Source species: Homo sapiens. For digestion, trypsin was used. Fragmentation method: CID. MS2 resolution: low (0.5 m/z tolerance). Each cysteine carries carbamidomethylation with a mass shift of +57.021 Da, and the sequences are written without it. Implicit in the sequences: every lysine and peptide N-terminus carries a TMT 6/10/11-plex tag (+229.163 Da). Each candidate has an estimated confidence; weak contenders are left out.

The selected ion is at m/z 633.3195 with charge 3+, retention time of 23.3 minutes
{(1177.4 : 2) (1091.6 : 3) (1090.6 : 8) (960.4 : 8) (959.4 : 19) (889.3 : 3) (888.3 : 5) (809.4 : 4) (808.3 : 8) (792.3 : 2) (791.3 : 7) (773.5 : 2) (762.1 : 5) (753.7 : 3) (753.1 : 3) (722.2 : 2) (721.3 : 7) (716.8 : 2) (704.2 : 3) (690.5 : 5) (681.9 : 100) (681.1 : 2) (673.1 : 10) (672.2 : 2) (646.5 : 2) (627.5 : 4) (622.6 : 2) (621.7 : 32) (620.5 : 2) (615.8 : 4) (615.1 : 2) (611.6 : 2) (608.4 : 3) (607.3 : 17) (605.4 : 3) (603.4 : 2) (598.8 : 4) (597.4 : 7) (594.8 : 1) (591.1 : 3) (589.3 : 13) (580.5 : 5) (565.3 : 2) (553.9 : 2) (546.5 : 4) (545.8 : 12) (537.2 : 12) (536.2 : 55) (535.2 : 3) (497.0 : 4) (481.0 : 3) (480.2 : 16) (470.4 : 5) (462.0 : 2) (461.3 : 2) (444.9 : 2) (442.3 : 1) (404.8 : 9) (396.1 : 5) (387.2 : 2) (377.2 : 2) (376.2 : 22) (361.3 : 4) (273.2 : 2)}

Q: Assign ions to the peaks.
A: 361.3 y4^2+, 376.2 y1, 377.2 y1 13C, 404.8 y5^2+, 442.3 b2, 480.2 b7^2+, 536.2 y2, 537.2 y2 13C, 545.8 b8^2+, 589.3 b9^2+ or y3-H2O, 607.3 y3, 608.4 y3 13C, 673.1 b11-H2O^2+, 681.9 b11^2+, 721.3 y4, 722.2 y4 13C, 791.3 y5-NH3, 792.3 y5-NH3 13C, 808.3 y5, 809.4 y5 13C, 888.3 b6, 889.3 b6 13C, 959.4 b7, 960.4 b7 13C, 1090.6 b8, 1091.6 b8 13C, 1177.4 b9

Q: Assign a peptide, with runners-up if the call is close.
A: LVDDTDAMSNACK
Certainty: high